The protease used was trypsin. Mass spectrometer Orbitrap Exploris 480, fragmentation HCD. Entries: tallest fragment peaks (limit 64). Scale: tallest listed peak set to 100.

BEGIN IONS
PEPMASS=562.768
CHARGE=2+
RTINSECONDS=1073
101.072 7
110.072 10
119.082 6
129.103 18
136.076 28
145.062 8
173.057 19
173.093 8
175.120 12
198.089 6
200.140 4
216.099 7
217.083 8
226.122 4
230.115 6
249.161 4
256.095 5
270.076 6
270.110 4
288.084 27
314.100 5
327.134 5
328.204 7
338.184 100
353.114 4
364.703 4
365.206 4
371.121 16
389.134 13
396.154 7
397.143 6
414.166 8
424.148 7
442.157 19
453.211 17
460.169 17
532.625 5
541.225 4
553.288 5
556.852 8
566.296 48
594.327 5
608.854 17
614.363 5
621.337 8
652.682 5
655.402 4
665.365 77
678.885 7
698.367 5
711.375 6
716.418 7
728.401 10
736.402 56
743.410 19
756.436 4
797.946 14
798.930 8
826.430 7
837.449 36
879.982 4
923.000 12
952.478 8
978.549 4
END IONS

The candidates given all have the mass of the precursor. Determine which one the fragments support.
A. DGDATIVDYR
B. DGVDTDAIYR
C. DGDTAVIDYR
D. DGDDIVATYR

Choice C (DGDTAVIDYR). Per candidate, the matched b and y ions number 9 for A, 4 for B, 12 for C and 6 for D.

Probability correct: 99%
Peak assignments:
y1 175.120
y2 338.184
y3 453.211
y4 566.296
y5 665.365
y6 736.402
y7 837.449
y8 952.478
b2 173.057
b3 288.084
b4 389.134
b5 460.169
b3-H2O 270.076
b4-H2O 371.121
b5-H2O 442.157
b6-H2O 541.225
a2 145.062
int. TA 173.093
int. DT 217.083
imm Y 136.076